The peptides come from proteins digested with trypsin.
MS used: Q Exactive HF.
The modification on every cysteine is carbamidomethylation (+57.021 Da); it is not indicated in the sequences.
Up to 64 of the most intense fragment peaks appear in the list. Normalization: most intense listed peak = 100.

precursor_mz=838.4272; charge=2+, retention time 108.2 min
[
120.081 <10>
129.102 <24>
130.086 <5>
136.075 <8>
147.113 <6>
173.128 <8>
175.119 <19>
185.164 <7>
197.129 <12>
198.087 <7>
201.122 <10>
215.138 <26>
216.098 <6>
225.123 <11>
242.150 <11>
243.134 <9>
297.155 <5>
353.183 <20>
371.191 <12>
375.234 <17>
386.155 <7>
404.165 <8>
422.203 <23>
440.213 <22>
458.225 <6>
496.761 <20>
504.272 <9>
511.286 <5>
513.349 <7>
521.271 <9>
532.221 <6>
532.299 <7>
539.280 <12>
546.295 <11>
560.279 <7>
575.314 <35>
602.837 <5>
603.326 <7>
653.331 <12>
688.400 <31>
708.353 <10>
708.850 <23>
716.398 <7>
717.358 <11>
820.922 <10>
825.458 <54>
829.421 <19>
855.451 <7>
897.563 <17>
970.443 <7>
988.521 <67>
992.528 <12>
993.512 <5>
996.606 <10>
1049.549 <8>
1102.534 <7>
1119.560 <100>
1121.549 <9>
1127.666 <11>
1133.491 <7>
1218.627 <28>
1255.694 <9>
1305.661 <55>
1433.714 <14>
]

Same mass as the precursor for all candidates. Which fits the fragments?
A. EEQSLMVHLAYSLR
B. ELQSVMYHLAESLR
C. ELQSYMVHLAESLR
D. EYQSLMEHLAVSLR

Option B: ELQSVMYHLAESLR. The b and y ions that match come to 2 for A, 17 for B, 14 for C and 3 for D.

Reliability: 0.99
Matched peaks: 136.075 [imm. Y]; 173.128 [internal SL-CO]; 175.119 [y1]; 198.087 [internal QS-H2O]; 201.122 [internal SL]; 215.138 [a2]; 216.098 [internal QS]; 225.123 [b2-H2O]; 242.150 [internal LQ]; 243.134 [b2]; 353.183 [b3-H2O]; 371.191 [b3]; 375.234 [y3]; 440.213 [b4-H2O]; 458.225 [b4]; 504.272 [y4]; 539.280 [b5-H2O]; 560.279 [y9++]; 575.314 [y5]; 653.331 [y11++]; 688.400 [y6]; 708.353 [y12-H2O++]; 708.850 [y12-NH3++]; 717.358 [y12++]; 825.458 [y7]; 829.421 [parent-H2O++]; 970.443 [b8-H2O]; 988.521 [y8]; 1102.534 [y9-NH3]; 1119.560 [y9]; 1218.627 [y10]; 1305.661 [y11]; 1433.714 [y12]